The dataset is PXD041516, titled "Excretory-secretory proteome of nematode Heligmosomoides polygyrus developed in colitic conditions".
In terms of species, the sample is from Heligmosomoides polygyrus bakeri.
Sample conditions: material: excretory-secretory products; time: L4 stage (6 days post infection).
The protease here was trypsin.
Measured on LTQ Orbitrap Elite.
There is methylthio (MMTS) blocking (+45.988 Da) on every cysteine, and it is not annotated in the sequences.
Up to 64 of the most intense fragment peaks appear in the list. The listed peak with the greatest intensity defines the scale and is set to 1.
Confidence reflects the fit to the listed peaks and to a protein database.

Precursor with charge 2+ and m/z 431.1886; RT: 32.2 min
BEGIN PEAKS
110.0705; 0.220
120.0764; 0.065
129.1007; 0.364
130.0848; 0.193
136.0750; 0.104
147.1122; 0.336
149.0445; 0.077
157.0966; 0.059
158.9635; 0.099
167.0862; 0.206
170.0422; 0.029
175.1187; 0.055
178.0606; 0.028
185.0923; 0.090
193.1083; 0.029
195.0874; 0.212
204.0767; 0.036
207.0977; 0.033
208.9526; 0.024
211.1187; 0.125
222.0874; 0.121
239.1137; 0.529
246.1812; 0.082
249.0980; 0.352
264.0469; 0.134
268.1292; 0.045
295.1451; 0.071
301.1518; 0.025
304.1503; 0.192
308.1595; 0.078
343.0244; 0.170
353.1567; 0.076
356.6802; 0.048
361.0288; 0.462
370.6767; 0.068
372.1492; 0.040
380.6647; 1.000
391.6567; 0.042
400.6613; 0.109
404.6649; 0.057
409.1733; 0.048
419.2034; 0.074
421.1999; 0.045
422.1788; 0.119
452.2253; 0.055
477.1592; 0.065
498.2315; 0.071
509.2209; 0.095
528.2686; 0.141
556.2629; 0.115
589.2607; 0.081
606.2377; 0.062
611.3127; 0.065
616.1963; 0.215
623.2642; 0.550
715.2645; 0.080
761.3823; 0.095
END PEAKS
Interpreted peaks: 147.1122 = y1, 246.1812 = y2, 509.2209 = y4, 623.2642 = y5, 380.6647 = y6++, 239.1137 = b2, 353.1567 = b3, 616.1963 = b5, 715.2645 = b6, 129.1007 = y1-H2O, 130.0848 = y1-NH3, 606.2377 = y5-NH3, 372.1492 = y6-NH3++, 211.1187 = a2, 422.1788 = p-H2O++, 264.0469 = internal NC, 477.1592 = internal NCNV, 110.0705 = immonium H
Best candidate: THNCNVK
How sure: 98%
Mods: only the fixed ones
Elemental formula: C33H56N12O11S2
Calculated monoisotopic mass: 860.3633 Da
Error: -0.7 ppm
Measured neutral mass: 860.363 Da
Specificity: one end was not made by the enzyme
Order not shown by the fragments: C4-N5